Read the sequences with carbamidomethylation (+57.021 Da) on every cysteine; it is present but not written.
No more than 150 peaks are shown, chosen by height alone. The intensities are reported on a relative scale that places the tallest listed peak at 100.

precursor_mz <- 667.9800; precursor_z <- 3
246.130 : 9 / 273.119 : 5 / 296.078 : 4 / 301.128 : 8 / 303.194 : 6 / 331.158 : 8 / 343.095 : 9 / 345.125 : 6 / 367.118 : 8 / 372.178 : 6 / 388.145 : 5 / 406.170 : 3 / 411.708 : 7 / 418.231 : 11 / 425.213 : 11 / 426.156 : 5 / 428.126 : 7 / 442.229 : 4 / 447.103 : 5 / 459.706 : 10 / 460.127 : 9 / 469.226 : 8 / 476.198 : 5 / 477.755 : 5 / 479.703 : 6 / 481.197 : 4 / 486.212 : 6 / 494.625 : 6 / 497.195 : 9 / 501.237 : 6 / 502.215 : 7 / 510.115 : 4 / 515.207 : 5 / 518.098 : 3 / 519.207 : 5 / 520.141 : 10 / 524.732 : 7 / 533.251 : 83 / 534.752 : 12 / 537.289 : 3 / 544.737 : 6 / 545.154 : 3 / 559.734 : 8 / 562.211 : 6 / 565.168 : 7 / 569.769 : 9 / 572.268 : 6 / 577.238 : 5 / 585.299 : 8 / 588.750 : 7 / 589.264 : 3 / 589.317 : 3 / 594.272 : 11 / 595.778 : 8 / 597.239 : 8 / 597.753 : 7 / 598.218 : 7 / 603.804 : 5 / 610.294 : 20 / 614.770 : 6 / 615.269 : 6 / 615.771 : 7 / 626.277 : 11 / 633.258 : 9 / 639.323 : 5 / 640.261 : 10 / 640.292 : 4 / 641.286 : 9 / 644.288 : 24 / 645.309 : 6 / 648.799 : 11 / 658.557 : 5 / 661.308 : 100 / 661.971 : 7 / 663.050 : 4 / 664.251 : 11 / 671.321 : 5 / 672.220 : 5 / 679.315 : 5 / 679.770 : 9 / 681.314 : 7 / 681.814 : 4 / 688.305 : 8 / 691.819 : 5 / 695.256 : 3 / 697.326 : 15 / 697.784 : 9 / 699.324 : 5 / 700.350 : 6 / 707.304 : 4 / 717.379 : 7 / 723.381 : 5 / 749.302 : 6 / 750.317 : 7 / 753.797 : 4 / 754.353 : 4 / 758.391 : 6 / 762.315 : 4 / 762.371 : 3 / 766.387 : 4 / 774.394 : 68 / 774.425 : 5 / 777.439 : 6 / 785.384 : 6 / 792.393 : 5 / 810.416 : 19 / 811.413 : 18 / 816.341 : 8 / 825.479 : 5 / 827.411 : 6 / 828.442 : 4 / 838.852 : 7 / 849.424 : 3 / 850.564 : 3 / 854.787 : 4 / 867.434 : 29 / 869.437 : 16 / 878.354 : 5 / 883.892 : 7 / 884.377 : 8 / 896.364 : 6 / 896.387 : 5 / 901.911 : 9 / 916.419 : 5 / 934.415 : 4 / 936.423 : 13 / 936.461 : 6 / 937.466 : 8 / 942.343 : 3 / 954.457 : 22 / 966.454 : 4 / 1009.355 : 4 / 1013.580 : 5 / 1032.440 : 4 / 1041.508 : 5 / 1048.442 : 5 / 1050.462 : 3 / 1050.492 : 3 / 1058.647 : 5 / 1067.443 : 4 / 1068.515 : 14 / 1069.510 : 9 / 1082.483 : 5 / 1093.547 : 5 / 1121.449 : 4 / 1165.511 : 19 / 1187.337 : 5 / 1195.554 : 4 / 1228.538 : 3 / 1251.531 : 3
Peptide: SLMHLDLGSNCLQDDGVK 99%
PTMs: only the fixed ones
Chemical formula: C82H136N24O30S2
Intensity explained: 42%
Bond coverage: 11 of 17
Taxon: Bos taurus
Neutral mass: 2000.918 Da
Residues whose order the peaks leave open: S1-H4, L5-D6, G16-K18
Marked peaks: 303.194 [y3], 418.231 [y4], 533.251 [y5], 661.308 [y6], 331.158 [y6^2], 774.394 [y7], 934.415 [y8], 1048.442 [y9], 524.732 [y9^2], 469.226 [b4], 697.326 [b6], 810.416 [b7], 867.434 [b8], 954.457 [b9], 1068.515 [b10], 534.752 [b10^2], 1228.538 [b11], 614.770 [b11^2], 671.321 [b12^2], 644.288 [y6-NH3], 916.419 [y8-H2O], 559.734 [y10-NH3^2], 679.315 [b6-H2O], 792.393 [b7-H2O], 849.424 [b8-H2O], 425.213 [b8-H2O^2], 936.461 [b9-H2O], 1050.492 [b10-H2O], 661.971 [p-H2O^3], 615.269 [b11^2 iso1], 615.771 [b11^2 iso2], 811.413 [b7 iso1], 1069.510 [b10 iso1]

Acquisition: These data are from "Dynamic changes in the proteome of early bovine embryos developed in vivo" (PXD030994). Derived from Bos taurus. Conditions of this sample: strain: Holstein (donor dams); material: pooled embryos; setting: developed in vivo; time: 8-12 cell stage. The digesting enzyme was trypsin. The instrument was timsTOF Pro.